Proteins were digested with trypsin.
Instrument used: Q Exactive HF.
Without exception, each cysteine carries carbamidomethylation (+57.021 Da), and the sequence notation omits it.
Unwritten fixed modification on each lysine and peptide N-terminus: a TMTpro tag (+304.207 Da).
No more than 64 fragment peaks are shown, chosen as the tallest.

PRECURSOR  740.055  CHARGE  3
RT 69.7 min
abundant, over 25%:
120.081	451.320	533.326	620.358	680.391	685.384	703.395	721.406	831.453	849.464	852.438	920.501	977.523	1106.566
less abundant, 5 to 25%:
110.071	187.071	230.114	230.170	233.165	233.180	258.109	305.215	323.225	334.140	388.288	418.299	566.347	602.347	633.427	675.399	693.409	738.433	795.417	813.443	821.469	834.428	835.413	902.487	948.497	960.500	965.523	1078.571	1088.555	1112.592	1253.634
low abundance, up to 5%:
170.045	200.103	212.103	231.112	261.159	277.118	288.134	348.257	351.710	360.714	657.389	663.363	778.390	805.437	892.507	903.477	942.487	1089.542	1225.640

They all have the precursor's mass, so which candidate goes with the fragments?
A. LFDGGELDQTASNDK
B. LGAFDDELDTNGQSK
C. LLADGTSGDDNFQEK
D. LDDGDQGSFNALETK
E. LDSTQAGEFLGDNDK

Answer: E
Matched b and y ions stand at 4 for A, 2 for B, 2 for C, 3 for D and 16 for E.

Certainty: confident
Matched peaks: 120.08 (F immonium), 187.07 (internal-GE), 200.10 (internal-QA), 212.10 (internal-TQ-H2O), 230.11 (internal-TQ), 233.17 (internal-FL-CO), 258.11 (internal-AGE), 261.16 (internal-FL), 277.12 (internal-EF), 305.22 (whole tag), 334.14 (internal-GEF), 418.30 (b1), 451.32 (y1), 533.33 (b2), 566.35 (y2), 602.35 (b3-H2O), 620.36 (b3), 663.36 (y3-NH3), 680.39 (y3), 693.41 (a4), 703.40 (b4-H2O), 721.41 (b4), 778.39 (y4-NH3), 795.42 (y4), 821.47 (a5), 831.45 (b5-H2O), 834.43 (y5-H2O), 835.41 (y5-NH3), 849.46 (b5), 852.44 (y5), 892.51 (a6), 902.49 (b6-H2O), 903.48 (b6-NH3), 920.50 (b6), 948.50 (y6-NH3), 960.50 (b7-NH3), 965.52 (y6), 977.52 (b7), 1078.57 (a8), 1088.56 (b8-H2O), 1089.54 (b8-NH3), 1106.57 (b8), 1112.59 (y7), 1225.64 (a9), 1253.63 (b9)